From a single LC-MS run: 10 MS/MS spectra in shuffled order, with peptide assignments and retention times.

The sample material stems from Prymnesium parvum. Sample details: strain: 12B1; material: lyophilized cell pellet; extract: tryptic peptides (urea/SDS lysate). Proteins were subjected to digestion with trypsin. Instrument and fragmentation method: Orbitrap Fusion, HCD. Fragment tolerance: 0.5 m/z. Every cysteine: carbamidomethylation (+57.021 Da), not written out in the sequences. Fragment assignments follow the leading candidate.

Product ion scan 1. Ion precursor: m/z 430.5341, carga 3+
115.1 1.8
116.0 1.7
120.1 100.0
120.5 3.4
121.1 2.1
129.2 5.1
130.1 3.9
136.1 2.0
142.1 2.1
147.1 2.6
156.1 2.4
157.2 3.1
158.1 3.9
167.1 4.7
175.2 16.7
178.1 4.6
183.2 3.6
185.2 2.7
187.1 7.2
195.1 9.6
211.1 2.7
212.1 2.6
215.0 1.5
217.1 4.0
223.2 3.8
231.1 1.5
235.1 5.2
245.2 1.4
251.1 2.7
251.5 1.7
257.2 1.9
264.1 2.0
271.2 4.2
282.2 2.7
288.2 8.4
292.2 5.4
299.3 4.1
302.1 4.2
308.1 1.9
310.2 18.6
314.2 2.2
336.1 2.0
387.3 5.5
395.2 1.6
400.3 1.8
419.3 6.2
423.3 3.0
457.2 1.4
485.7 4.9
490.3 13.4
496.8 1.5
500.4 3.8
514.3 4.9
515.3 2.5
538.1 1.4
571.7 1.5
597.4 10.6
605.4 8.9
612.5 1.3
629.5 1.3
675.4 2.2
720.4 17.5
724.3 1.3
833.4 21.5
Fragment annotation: 120.1: imm. F | 157.2: y1-H2O | 158.1: y1-NH3 | 175.2: y1 | 235.1: a2 | 271.2: y2-NH3 | 288.2: y2 | 292.2: a3 | 302.1: b3-H2O | 419.3: y3 | 485.7: y8(2+) | 490.3: y4 | 514.3: y9(2+) | 605.4: y5 | 720.4: y6 | 833.4: y7
Proposed peptide: FDGHLDDAMLR (prob. 0.99)
Recorded at 69.7 min

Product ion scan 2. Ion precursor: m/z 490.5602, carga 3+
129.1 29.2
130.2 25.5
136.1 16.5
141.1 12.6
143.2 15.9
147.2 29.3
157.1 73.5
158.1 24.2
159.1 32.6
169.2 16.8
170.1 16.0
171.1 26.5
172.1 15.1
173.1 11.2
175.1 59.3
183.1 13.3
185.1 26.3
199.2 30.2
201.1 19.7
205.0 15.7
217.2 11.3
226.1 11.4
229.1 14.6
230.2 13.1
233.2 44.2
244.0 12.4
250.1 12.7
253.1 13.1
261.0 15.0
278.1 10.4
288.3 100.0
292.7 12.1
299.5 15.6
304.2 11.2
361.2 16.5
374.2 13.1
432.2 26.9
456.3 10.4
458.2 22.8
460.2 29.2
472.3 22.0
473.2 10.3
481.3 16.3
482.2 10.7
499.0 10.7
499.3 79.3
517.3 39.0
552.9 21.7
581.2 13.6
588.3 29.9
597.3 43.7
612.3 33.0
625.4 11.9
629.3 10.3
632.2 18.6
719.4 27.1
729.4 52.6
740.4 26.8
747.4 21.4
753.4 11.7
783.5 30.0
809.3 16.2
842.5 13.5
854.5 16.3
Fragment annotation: 157.1: a2 or y1-H2O | 159.1: imm. W | 175.1: y1 | 185.1: b2 | 288.3: y2 | 460.2: y4 | 597.3: y5 | 783.5: y6
Proposed peptide: LADGSNEWHGDLR (prob. 0.99)
Recorded at 49.8 min

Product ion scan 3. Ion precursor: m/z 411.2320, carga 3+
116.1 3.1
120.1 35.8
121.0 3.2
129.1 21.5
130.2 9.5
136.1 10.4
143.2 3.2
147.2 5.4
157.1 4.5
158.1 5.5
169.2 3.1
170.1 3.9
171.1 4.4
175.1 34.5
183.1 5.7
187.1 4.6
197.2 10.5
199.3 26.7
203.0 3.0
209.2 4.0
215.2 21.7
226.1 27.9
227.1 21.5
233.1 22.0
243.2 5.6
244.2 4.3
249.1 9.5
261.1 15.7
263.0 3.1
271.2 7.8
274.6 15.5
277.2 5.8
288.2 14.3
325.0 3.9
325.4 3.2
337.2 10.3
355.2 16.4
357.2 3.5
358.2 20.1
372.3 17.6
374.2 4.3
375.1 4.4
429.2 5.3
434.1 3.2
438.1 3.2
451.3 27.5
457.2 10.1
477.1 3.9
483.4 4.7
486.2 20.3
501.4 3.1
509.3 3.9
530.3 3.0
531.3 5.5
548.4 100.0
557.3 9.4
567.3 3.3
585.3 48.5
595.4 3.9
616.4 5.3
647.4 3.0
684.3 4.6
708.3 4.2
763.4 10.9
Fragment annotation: 136.1: imm. Y | 157.1: y1-H2O | 158.1: y1-NH3 | 175.1: y1 | 209.2: b2-NH3 | 226.1: b2 | 271.2: y2-NH3 | 274.6: y4(2+) | 288.2: y2 | 337.2: b3-H2O | 355.2: b3 | 451.3: y3 | 486.2: b4 | 530.3: y4-H2O | 531.3: y4-NH3 | 548.4: y4 | 567.3: b5-H2O | 585.3: b5 | 647.4: y5 | 763.4: b7-H2O
Proposed peptide: KPEMVVPYLR (prob. 0.99)
Recorded at 67.2 min

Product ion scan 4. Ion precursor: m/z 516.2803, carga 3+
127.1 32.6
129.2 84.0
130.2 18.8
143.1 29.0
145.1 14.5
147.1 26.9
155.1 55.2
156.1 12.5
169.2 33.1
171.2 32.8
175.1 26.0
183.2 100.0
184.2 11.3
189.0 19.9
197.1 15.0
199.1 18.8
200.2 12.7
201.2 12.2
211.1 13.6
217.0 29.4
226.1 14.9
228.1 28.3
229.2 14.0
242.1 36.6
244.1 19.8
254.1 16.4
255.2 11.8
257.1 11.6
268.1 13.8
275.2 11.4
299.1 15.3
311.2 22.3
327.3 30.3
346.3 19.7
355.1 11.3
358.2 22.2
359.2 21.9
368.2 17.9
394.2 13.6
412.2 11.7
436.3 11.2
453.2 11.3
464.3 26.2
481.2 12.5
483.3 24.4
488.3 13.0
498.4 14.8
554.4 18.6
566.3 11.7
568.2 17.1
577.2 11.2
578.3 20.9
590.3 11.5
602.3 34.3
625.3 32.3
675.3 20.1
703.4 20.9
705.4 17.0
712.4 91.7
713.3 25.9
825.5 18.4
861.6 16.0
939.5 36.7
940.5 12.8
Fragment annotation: 127.1: b2-H2O | 129.2: y1-H2O | 145.1: b2 | 147.1: y1 | 242.1: b3 | 275.2: y2 | 346.3: y3 | 355.1: b4 | 394.2: b5-H2O | 412.2: b5 | 483.3: y4 | 488.3: b11-H2O(2+) | 554.4: y5 | 590.3: b7-H2O | 625.3: y6 | 712.4: y7 | 713.3: y7 M+1 | 825.5: y8 | 939.5: y9 | 940.5: y9 M+1
Proposed peptide: SGPIGPVNISAAHAQK (prob. 0.99)
Recorded at 49.5 min

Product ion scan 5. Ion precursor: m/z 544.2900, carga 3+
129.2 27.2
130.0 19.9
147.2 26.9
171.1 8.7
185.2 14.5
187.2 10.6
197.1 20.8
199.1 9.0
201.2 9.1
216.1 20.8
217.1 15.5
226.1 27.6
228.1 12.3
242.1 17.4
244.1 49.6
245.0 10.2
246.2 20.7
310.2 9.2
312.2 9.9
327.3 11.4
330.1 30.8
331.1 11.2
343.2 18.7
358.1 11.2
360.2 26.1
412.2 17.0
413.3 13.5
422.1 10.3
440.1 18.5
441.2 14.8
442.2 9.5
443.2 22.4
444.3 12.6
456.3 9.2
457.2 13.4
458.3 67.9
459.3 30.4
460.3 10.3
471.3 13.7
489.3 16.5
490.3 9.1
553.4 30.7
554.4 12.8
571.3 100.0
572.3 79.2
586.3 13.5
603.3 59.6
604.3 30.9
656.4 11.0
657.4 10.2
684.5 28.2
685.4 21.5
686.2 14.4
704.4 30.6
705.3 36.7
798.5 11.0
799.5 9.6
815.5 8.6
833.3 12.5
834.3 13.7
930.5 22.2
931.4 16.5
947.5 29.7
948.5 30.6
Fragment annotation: 147.2: y1 | 242.1: b2 | 246.2: y2 | 360.2: y3 | 458.3: b4 | 471.3: y4-H2O | 489.3: y4 | 553.4: b5-H2O | 571.3: b5 | 586.3: y5-NH3 | 603.3: y5 | 604.3: y5 M+1 | 656.4: a6 | 684.5: b6 | 704.4: y6 | 798.5: b7 | 930.5: y8-NH3 | 931.4: y8-NH3 M+1 | 947.5: y8
Proposed peptide: KLTDIINETNENVK (prob. 0.99)
Recorded at 65.8 min

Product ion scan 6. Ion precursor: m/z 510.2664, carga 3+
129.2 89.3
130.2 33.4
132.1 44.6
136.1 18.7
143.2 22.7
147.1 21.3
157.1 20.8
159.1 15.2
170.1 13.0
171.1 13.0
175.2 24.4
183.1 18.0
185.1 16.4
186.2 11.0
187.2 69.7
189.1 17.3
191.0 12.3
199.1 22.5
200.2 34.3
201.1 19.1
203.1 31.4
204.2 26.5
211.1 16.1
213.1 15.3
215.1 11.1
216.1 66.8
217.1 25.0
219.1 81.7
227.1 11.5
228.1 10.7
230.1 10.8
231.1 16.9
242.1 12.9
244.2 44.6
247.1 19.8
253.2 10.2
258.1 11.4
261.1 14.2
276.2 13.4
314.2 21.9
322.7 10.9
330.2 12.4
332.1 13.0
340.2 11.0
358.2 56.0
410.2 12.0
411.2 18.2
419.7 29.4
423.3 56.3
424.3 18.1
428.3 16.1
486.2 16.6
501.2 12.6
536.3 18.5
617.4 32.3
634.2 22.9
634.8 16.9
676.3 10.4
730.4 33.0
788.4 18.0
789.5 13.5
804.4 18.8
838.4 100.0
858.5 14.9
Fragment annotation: 129.2: y1-H2O | 147.1: y1 | 159.1: imm. W | 204.2: y2 | 216.1: a2 | 261.1: y3 | 340.2: y4-H2O | 358.2: y4 | 486.2: y5 or y9(2+) | 501.2: b4 | 617.4: y6 | 634.8: b11(2+) | 730.4: y7 | 858.5: y8
Proposed peptide: GWQEGLQLMKPGGK (prob. 0.99)
Recorded at 79.2 min

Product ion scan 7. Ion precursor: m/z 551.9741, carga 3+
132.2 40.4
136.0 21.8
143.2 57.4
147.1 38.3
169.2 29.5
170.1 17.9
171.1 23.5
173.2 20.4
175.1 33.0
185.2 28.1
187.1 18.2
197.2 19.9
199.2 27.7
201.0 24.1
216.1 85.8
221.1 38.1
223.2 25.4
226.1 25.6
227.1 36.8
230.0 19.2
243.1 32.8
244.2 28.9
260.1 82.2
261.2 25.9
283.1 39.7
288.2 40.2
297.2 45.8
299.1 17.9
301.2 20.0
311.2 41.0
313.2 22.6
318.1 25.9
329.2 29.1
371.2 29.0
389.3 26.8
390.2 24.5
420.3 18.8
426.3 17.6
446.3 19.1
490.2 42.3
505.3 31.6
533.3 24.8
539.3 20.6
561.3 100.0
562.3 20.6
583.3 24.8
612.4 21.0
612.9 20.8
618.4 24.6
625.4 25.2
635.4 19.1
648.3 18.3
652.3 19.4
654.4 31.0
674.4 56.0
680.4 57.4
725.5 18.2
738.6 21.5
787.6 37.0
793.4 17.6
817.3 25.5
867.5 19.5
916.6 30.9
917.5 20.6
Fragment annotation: 147.1: y1 | 216.1: b2 | 243.1: y2-H2O | 261.2: y2 | 301.2: a3 or y3-NH3 | 311.2: b3-H2O | 318.1: y3 | 329.2: b3 | 389.3: y4 | 426.3: b4 | 490.2: y5 | 561.3: y6 | 562.3: y6 M+1 | 625.4: b6 | 674.4: y7 | 787.6: y8 | 867.5: b8 | 916.6: y9 | 917.5: y9 M+1
Proposed peptide: TNLPAQIEILATAGNK (prob. 0.99)
Recorded at 99.0 min

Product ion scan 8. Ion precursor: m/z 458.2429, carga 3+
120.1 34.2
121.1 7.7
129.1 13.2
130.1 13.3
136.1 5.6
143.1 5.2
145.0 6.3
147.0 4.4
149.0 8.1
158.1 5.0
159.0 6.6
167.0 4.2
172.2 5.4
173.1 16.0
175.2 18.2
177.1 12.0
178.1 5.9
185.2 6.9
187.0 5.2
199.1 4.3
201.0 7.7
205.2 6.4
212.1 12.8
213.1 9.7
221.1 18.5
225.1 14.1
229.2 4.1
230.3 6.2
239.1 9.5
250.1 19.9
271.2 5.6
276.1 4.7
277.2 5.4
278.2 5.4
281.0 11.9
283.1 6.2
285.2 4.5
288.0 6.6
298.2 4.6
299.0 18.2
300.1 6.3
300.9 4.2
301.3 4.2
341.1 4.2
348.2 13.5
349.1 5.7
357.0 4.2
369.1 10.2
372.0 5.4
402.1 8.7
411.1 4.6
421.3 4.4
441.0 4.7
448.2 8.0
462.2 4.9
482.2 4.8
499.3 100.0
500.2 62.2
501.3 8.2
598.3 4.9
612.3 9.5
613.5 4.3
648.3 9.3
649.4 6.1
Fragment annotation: 120.1: imm. F | 173.1: b2 | 175.2: y1 | 250.1: y4(2+) | 402.1: y3 | 448.2: b4 | 499.3: y4 | 612.3: y5 | 648.3: b6
Proposed peptide: DGQFEALIPNIR (prob. 0.99)
Recorded at 101.8 min

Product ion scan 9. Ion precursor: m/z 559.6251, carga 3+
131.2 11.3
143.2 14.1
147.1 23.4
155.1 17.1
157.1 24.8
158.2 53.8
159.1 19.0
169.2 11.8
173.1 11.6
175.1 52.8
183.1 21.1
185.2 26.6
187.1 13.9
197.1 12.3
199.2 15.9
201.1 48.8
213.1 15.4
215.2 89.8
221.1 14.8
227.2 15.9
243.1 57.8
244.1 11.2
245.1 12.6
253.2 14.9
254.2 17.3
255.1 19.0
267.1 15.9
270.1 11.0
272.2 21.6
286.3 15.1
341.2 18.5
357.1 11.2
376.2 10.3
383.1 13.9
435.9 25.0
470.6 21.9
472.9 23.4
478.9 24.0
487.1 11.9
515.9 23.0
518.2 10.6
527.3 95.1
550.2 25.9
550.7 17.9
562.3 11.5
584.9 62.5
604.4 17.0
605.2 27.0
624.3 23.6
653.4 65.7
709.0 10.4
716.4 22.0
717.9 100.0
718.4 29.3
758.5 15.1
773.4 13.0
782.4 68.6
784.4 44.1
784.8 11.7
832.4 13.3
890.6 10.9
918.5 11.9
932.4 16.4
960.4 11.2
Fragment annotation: 157.1: y1-H2O | 175.1: y1 | 215.2: a2 | 243.1: b2 | 255.1: b4(2+) | 487.1: y4 | 527.3: y9(2+) | 584.9: y10(2+) | 624.3: b5 | 653.4: y11(2+) | 717.9: y12(2+) | 782.4: y13(2+) | 784.4: y7
Proposed peptide: LEEHDLRPAEALQR (prob. 0.99)
Recorded at 48.5 min

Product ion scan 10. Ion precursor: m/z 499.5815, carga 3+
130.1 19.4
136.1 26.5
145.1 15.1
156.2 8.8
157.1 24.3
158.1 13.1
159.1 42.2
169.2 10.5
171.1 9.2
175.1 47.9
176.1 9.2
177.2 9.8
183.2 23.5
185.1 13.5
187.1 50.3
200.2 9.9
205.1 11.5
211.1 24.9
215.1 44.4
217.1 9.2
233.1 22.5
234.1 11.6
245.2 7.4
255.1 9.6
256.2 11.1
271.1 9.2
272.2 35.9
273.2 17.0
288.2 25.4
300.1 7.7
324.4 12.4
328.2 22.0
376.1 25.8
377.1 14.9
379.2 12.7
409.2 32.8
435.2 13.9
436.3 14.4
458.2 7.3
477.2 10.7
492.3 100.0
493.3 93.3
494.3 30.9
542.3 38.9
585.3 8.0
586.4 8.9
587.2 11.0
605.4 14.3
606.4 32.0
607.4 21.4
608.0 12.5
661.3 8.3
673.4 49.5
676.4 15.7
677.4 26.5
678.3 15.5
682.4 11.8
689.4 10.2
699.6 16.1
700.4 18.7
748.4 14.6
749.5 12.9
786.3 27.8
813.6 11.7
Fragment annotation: 136.1: imm. Y | 145.1: b2 | 157.1: y1-H2O | 175.1: y1 | 271.1: y2-NH3 | 288.2: y2 | 435.2: y3 | 492.3: y4 | 605.4: y5 | 676.4: y6
Proposed peptide: GSPYDTEAAIGFLR (prob. 0.99)
Recorded at 95.3 min